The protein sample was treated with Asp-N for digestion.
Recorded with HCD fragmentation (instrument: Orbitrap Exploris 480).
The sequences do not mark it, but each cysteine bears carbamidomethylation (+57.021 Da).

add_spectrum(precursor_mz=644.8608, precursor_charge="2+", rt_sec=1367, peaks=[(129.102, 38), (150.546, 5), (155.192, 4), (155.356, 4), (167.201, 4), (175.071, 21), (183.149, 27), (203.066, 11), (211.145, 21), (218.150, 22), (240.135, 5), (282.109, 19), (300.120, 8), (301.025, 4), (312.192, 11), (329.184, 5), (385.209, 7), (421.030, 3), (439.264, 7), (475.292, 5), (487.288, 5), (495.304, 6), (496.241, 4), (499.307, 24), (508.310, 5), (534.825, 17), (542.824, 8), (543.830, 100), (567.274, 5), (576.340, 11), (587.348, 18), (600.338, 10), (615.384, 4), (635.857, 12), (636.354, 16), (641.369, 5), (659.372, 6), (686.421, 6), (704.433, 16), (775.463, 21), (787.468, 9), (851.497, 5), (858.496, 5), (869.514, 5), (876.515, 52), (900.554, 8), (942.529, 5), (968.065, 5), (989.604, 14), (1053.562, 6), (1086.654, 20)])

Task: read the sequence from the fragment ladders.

A precursor at m/z 644.8608 with charge 2+ means a neutral mass of 1287.707 Da.

y ladder as read from the C-terminus, with water plus a proton (19.018) as the base:
y2 218.150: +199.132 = a gap, perhaps A + K
y4 475.292: +257.142 = a gap, perhaps E + K, or R + T
y5 576.340: +101.048 = T
y6 704.433: +128.093 = K
y7 775.463: +71.030 = A
y8 876.515: +101.052 = T
y9 989.604: +113.089 = L/I
y10 1086.654: +97.050 = P
Spacing between the final y ion and MH+: 202.06 = a gap, perhaps A + M, or D + S

b ladder, starting at 1.007 for a proton, read from the N-terminus:
b2 203.066: +202.059 = a gap, perhaps A + M, or D + S
b3 300.120: +97.054 = P
b ion 942.529: +642.409 = a gap (residues unknown)
Step from the last b ion to MH+ less water: 328.17 = a gap (residues unknown)

Joining the ladders at b 942.529 and y 475.292: 128.10 = K
Joining the ladders at b 942.529 and y 218.150: 129.04 = E

So far the sequence reads <202.059>PLTAKTKE<199.132>, with masses in place of the unread parts. Any L could be I.

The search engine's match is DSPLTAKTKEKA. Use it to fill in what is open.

Gap 202.059 -> DS (202.059)
Gap 199.132 -> KA (199.132)
The whole peptide comes to 1287.703 Da, against 1287.707 measured.

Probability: 99%
What each peak is: {"y10++": 543.83, "y8": 876.52, "internal PL-CO": 183.15, "y2": 218.15, "y7": 775.46, "internal PL": 211.15, "a2": 175.07, "y10": 1086.65, "b3-H2O": 282.11, "y11++": 587.35, "y10-H2O++": 534.83, "parent-NH3++": 636.35, "y6": 704.43, "y9": 989.60, "parent-H2O++": 635.86, "y5": 576.34, "b2": 203.07, "internal PLT": 312.19, "b11++": 600.34, "b3": 300.12, "y6-H2O": 686.42, "y9++": 495.30, "b10-H2O": 1053.56, "b9": 942.53, "y8-H2O": 858.50, "b6-H2O": 567.27, "y3-H2O": 329.18, "y4": 475.29, "internal KTKE": 487.29, "b5-H2O": 496.24}